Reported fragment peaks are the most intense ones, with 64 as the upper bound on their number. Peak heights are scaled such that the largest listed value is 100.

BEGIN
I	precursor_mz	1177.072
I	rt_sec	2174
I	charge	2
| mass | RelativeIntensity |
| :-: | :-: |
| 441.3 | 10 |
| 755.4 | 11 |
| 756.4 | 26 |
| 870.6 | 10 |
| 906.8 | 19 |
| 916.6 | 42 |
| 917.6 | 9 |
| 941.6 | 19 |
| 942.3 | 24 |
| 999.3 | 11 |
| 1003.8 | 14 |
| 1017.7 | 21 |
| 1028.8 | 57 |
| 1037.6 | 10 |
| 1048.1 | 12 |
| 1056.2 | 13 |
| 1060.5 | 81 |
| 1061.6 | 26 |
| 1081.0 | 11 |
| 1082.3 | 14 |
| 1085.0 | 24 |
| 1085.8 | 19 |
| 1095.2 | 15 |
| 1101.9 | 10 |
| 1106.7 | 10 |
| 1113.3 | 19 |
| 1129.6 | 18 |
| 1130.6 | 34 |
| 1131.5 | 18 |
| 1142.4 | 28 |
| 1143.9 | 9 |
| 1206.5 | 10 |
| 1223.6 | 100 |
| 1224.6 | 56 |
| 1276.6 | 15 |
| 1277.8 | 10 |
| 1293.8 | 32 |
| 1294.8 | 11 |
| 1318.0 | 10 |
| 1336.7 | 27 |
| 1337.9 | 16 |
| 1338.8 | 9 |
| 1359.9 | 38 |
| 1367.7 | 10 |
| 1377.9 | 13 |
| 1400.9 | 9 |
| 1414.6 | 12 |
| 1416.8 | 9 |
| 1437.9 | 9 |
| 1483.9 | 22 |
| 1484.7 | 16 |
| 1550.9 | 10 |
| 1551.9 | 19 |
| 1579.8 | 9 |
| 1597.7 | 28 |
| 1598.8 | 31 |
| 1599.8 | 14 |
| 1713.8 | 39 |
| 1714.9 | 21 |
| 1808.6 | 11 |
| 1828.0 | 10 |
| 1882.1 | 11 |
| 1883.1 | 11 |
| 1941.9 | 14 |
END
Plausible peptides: {"LAINN(+0.98)LDDFIYGSC(+57.02)PNPVTTK": 0.70, "LAIN(+0.98)NLDDFIYGSC(+57.02)PNPVTTK": 0.20}
Identified fragments (top candidate): 756.4 y7 | 916.6 y8 | 1060.5 y10 | 1223.6 y11 | 1336.7 y12 | 1483.9 y13 | 1598.8 y14 | 1713.8 y15 | 1941.9 y17 | 1028.8 y18++ | 1085.0 y19++ | 755.4 b7 | 870.6 b8 | 1130.6 b10 | 1293.8 b11 | 1597.7 b14 | 1276.6 b11-NH3 | 1579.8 b14-H2O | 917.6 y8 M+1 | 1061.6 y10 M+1 | 1131.5 b10 M+1 | 1224.6 y11 M+1 | 1277.8 b11-NH3 M+1 | 1294.8 b11 M+1 | 1337.9 y12 M+1 | 1484.7 y13 M+1 | 1599.8 y14 M+1 | 1714.9 y15 M+1

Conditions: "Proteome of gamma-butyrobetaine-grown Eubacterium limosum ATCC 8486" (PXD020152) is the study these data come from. The sample analysed here came from Eubacterium limosum. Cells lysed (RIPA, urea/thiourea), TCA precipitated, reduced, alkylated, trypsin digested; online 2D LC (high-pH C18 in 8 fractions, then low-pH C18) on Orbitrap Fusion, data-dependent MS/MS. Recorded for this sample: strain: ATCC 8486; genome: CP019962.1; material: cells; treatment: gamma-butyrobetaine as growth substrate; dose: 50 mM; medium: defined anaerobic low salt medium. The digestion used trypsin. The instrument was Orbitrap Fusion. Low-resolution MS/MS; allow 0.5 m/z on fragment masses.